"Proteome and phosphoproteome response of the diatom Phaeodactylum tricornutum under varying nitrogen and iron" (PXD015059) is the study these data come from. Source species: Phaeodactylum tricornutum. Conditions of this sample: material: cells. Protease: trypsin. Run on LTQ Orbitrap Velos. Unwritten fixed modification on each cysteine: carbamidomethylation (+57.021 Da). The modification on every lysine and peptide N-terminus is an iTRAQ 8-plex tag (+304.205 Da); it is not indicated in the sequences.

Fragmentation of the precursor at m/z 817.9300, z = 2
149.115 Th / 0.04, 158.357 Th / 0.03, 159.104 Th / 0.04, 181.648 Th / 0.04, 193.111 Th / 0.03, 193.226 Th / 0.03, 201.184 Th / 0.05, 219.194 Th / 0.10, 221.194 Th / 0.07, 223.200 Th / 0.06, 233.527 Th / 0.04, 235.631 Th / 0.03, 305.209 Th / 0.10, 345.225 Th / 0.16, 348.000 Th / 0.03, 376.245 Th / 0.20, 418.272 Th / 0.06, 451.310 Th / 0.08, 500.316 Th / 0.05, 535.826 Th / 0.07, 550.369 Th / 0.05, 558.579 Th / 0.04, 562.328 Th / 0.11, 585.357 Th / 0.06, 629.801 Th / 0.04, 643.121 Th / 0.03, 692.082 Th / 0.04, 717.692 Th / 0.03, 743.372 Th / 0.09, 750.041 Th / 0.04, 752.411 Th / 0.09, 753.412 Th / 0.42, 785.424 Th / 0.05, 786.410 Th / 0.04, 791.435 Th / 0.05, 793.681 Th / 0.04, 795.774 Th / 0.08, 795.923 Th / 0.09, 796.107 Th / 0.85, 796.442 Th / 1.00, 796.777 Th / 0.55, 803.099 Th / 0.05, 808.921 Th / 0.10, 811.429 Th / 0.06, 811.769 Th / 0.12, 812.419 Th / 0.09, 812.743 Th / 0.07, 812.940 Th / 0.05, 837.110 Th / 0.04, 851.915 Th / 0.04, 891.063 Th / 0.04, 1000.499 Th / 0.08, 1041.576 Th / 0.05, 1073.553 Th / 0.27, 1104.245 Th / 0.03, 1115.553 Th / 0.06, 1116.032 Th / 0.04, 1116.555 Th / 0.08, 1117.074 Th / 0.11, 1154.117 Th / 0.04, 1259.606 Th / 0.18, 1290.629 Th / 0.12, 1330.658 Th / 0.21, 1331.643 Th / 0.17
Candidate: AWQTTPWDVAR
Probability correct: 95%
Lower-ranked matches: -
Error: -4.0 ppm
Bond coverage: 5 of 10
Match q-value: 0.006
From protein: TGS domain-containing protein (PTTT1_LOCUS45066, A0A8J9X7U3)
Protein's organism: Phaeodactylum tricornutum
Measured neutral mass: 1633.845 Da
Order not fixed by the main ion series: Q3-T4, P6-D8, V9-R11
Interpreted peaks:
149.115 Th / 0.04 = ?, 158.357 Th / 0.03 = ?, 159.104 Th / 0.04 = ?, 181.648 Th / 0.04 = ?, 193.111 Th / 0.03 = ?, 193.226 Th / 0.03 = ?, 201.184 Th / 0.05 = ?, 219.194 Th / 0.10 = ?, 221.194 Th / 0.07 = ?, 223.200 Th / 0.06 = ?, 233.527 Th / 0.04 = ?, 235.631 Th / 0.03 = ?, 305.209 Th / 0.10 = whole tag, 345.225 Th / 0.16 = y3+, 348.000 Th / 0.03 = ?, 376.245 Th / 0.20 = b1+, 418.272 Th / 0.06 = ?, 451.310 Th / 0.08 = ?, 500.316 Th / 0.05 = ?, 535.826 Th / 0.07 = ?, 550.369 Th / 0.05 = ?, 558.579 Th / 0.04 = ?, 562.328 Th / 0.11 = b2+, 585.357 Th / 0.06 = ?, 629.801 Th / 0.04 = ?, 643.121 Th / 0.03 = ?, 692.082 Th / 0.04 = ?, 717.692 Th / 0.03 = ?, 743.372 Th / 0.09 = y6+, 750.041 Th / 0.04 = ?, 752.411 Th / 0.09 = ?, 753.412 Th / 0.42 = ?, 785.424 Th / 0.05 = ?, 786.410 Th / 0.04 = ?, 791.435 Th / 0.05 = b4+, 793.681 Th / 0.04 = ?, 795.774 Th / 0.08 = ?, 795.923 Th / 0.09 = ?, 796.107 Th / 0.85 = ?, 796.442 Th / 1.00 = ?, 796.777 Th / 0.55 = ?, 803.099 Th / 0.05 = ?, 808.921 Th / 0.10 = parent-H2O++, 811.429 Th / 0.06 = ?, 811.769 Th / 0.12 = ?, 812.419 Th / 0.09 = ?, 812.743 Th / 0.07 = ?, 812.940 Th / 0.05 = ?, 837.110 Th / 0.04 = ?, 851.915 Th / 0.04 = ?, 891.063 Th / 0.04 = ?, 1000.499 Th / 0.08 = ?, 1041.576 Th / 0.05 = ?, 1073.553 Th / 0.27 = y9+, 1104.245 Th / 0.03 = ?, 1115.553 Th / 0.06 = ?, 1116.032 Th / 0.04 = ?, 1116.555 Th / 0.08 = ?, 1117.074 Th / 0.11 = ?, 1154.117 Th / 0.04 = ?, 1259.606 Th / 0.18 = y10+, 1290.629 Th / 0.12 = b8+, 1330.658 Th / 0.21 = ?, 1331.643 Th / 0.17 = ?